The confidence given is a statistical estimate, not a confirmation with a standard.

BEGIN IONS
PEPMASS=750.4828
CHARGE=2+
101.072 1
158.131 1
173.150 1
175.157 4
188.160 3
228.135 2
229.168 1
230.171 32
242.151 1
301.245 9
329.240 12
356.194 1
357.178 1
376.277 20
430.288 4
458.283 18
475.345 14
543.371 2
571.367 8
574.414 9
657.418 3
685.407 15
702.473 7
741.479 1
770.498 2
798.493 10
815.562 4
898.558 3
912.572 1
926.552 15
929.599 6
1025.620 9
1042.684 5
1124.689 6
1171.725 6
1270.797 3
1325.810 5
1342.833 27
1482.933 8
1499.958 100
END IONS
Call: (+229.16)-VELNLQVVK(+229.16)
Confidence: 99%
Precursor mass error: +1.5 ppm | Share of listed intensity explained: 86% | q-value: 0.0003 | From protein: Phasin (phaP1, Q0KBV4) | Location: 34-42 | Species: Cupriavidus necator | Observed mass: 1498.951 Da | Order not shown by the fragments: none
Identified fragments: 1499.96 = precursor, 230.17 = cleaved tag, 376.28 = y1, 458.28 = b2, 926.55 = b6, 685.41 = b4, 475.35 = y2, 329.24 = b1, 798.49 = b5, 301.25 = a1, 1025.62 = b7, 574.41 = y3, 571.37 = b3, 702.47 = y4, 1171.73 = y8, 1124.69 = b8, 929.60 = y6, 1042.68 = y7, 815.56 = y5, 430.29 = a2, 657.42 = a4, 898.56 = a6, 770.50 = a5, 543.37 = a3, 228.14 = LN internal, 741.48 = precursor-H2O++, 357.18 = ELN internal, 101.07 = imm. Q, 912.57 = y6-NH3, 242.15 = LQ internal, 356.19 = NLQ internal

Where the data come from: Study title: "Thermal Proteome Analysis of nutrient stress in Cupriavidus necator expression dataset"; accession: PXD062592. Sample: Cupriavidus necator H16. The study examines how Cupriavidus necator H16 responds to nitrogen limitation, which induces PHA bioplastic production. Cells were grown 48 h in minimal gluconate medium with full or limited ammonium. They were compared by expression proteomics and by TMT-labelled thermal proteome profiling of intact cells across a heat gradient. Proteins were cut into peptides with trypsin. What were the spectra measured on? Q Exactive. Peaks come from MaxQuant's processed lists, in which most multiply charged fragments are given as 1+.